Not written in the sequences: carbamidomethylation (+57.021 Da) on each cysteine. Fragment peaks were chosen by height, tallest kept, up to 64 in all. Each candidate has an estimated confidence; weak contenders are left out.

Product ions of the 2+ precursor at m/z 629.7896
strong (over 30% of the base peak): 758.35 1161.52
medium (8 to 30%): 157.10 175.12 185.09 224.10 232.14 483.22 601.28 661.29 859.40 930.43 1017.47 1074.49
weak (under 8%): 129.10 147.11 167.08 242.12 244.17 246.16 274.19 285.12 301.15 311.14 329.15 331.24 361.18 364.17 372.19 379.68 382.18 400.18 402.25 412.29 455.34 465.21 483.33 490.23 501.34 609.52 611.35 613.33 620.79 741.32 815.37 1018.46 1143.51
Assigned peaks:
m/z 175.12: y1
m/z 232.14: y2
m/z 361.18: y3
m/z 490.23: y4
m/z 661.29: y6
m/z 758.35: y7
m/z 379.68: y7++
m/z 859.40: y8
m/z 930.43: y9
m/z 1017.47: y10
m/z 1074.49: y11
m/z 1161.52: y12
m/z 185.09: b2
m/z 242.12: b3
m/z 329.15: b4
m/z 400.18: b5
m/z 741.32: y7-NH3
m/z 1143.51: y12-H2O
m/z 167.08: b2-H2O
m/z 224.10: b3-H2O
m/z 311.14: b4-H2O
m/z 382.18: b5-H2O
m/z 483.22: b6-H2O
m/z 157.10: a2
m/z 301.15: a4
m/z 372.19: a5
m/z 620.79: prec-H2O++
Candidate: PSGSATPGNEEGR
Chance of being right: 99%
Elemental formula: C49H79N17O22
Monoisotopic mass: 1257.5586 Da
Matched intensity: 79%
Cleavages seen: 11 of 12
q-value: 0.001
Observed mass: 1257.565 Da
Cleavage: one end was not made by the enzyme

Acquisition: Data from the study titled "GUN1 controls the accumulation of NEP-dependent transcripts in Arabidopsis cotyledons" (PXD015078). Species sampled: Arabidopsis thaliana. Soluble proteins from ground 6 DAS seedlings in HEPES buffer, short SDS-PAGE, in-gel trypsin digestion; nanoLC on a 40 cm C18 column, 60 min gradient, Q Exactive HF DDA (top 30). The sample: strain: Col-0; genotype: wild type; material: seedlings (cotyledons); treatment: lincomycin; time: 6 days after sowing; extract: soluble protein fraction. The peptides come from proteins digested with trypsin.